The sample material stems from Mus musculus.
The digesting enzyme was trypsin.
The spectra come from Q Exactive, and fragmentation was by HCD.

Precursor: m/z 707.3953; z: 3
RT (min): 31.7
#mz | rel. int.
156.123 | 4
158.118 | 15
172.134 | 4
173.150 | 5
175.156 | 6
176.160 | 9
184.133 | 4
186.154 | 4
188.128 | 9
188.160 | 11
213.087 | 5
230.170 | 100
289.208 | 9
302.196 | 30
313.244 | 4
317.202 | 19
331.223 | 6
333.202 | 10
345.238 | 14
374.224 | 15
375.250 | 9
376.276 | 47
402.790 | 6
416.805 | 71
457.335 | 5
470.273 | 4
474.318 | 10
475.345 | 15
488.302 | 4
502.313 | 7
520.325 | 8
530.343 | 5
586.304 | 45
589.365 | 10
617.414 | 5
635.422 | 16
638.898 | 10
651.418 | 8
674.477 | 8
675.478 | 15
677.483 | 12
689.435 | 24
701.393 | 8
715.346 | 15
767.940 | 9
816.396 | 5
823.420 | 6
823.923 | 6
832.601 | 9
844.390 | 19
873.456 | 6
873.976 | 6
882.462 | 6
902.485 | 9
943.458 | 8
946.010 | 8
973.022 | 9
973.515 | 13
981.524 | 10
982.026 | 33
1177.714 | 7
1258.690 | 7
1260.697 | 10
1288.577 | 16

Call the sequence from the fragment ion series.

The precursor ion (m/z 707.3953, charge 3+) has a neutral mass of 2119.164 Da.

y series, C-terminal end first, starting from the mass of water plus a proton (19.018):
y1 376.276: +357.258 = K(+229.16)
y2 475.345: +99.069 = V
y3 832.601: +357.256 = K(+229.16)
y ion 1177.714: +345.113 = an unread stretch
MH+ - last y ion: 942.46 = an unread stretch

Take a proton (1.007) as the start and read the b series from the N-terminus:
b1 317.202: +316.195 = S with the terminal +229.16
b2 374.224: +57.022 = G
b4 586.304: +212.080 = a mass that would fit D + P
b5 715.346: +129.042 = E
b6 844.390: +129.044 = E
b7 943.458: +99.068 = V
b ion 1288.577: +345.119 = an unread stretch
From the final b ion to the whole peptide (MH+ minus water): 813.58 = an unread stretch

The steps fix [TMT6plex]-SG<gap 212.080>EEV<gap 345.119>K[TMT6plex]VK[TMT6plex], where a mass stands for residues that they leave open.

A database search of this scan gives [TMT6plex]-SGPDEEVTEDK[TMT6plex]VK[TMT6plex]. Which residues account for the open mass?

212.080 = PD (calculated 212.080)
345.119 = TED (calculated 345.117)
The whole peptide comes to 2119.162 Da, against 2119.164 measured.

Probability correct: 99%
Explained peaks: 376.276 y1; 475.345 y2; 832.601 y3; 416.805 y3++; 474.318 y4++; 1177.714 y6; 589.365 y6++; 638.898 y7++; 767.940 y9++; 873.976 y11++; 902.485 y12++; 317.202 b1; 374.224 b2; 586.304 b4; 715.346 b5; 844.390 b6; 943.458 b7; 1288.577 b10; 823.420 b11++; 457.335 y2-H2O; 289.208 a1; 816.396 a6; 701.393 parent-H2O+++; 213.087 internal PD; 230.170 intact tag; 823.923 b11++ 13C